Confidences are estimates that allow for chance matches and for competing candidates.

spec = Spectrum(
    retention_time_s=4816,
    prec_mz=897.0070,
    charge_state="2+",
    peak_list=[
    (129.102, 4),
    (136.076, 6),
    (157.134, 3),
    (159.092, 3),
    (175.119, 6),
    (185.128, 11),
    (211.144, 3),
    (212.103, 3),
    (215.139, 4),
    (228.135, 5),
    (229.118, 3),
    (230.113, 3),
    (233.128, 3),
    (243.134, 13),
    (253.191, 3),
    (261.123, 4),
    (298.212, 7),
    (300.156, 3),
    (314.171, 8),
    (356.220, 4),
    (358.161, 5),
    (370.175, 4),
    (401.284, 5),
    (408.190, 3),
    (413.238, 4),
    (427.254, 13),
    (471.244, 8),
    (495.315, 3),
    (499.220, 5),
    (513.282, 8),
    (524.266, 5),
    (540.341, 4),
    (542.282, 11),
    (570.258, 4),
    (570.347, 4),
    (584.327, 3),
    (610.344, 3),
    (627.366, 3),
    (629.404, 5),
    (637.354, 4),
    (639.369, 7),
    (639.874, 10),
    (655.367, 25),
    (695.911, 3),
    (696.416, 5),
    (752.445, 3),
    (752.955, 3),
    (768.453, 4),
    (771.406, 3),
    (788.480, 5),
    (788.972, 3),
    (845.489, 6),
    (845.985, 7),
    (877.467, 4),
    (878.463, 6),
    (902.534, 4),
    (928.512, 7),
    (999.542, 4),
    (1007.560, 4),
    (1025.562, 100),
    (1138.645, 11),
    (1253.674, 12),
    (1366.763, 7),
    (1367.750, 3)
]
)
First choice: LALELDIPPSDIDLIR
How sure: confident
Error: +0.7 ppm
Explained intensity: 63%
Bonds covered: 10 of 15
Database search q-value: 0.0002
Source protein: Ankyrin (PSYICH_LOCUS1177, A0A9P0G6T4)
Observed mass: 1791.999 Da
Ions assigned:
157.134: a2+
175.119: y1+
185.128: b2+
211.144: internal IP
215.139: internal LE-CO
229.118: internal LD
243.134: internal LE
298.212: b3+
314.171: internal ALE
356.220: internal LEL
358.161: internal ELD
401.284: y3+
427.254: b4+
471.244: internal LELD
513.282: y9++
540.341: b5+
629.404: y5+
637.354: b6-H2O+
655.367: b6+
768.453: b7+
928.512: y8+
1007.560: y9-H2O+
1025.562: y9+
1138.645: y10+
1253.674: y11+
1366.763: y12+

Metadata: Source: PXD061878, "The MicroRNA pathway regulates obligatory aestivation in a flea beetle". Organism: Psylliodes chrysocephalus. Protein cleavage by trypsin. Mass spectrometer Q Exactive, fragmentation HCD.